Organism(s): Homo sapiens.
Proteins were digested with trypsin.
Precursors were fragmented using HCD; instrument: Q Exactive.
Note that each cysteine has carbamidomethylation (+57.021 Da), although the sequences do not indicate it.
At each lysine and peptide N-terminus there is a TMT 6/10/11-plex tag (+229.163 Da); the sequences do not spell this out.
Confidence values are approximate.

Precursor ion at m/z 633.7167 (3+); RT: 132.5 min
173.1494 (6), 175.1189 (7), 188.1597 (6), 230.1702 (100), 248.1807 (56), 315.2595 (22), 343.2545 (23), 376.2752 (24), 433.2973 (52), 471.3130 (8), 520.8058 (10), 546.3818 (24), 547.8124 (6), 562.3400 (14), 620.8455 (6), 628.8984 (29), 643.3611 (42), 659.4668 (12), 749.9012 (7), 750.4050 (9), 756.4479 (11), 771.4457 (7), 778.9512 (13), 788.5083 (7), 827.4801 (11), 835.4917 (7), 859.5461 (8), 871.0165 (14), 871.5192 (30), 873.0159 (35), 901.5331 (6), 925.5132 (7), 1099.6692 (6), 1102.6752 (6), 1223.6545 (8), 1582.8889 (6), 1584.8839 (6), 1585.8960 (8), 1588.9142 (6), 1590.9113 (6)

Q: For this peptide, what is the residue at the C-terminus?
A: Lysine, K.

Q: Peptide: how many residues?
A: Length: 14 residues.

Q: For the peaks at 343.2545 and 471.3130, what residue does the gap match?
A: Subtraction gives 128.0585, which matches the residue mass of glutamine (Q) (128.0586).

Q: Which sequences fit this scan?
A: IQGDLAGRAEILGK - firm

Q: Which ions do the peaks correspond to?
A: 376.2752 -> y1, 433.2973 -> y2, 546.3818 -> y3, 659.4668 -> y4, 788.5083 -> y5, 859.5461 -> y6, 628.8984 -> y10(2+), 778.9512 -> y13(2+), 343.2545 -> b1, 471.3130 -> b2, 643.3611 -> b4, 756.4479 -> b5, 827.4801 -> b6, 520.8058 -> b8(2+), 620.8455 -> b10(2+), 547.8124 -> b9-NH3(2+), 1223.6545 -> b10-NH3, 315.2595 -> a1, 230.1702 -> whole tag

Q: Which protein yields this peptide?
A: Junctional adhesion molecule C (JAM3, Q9BX67), residues 84 to 97.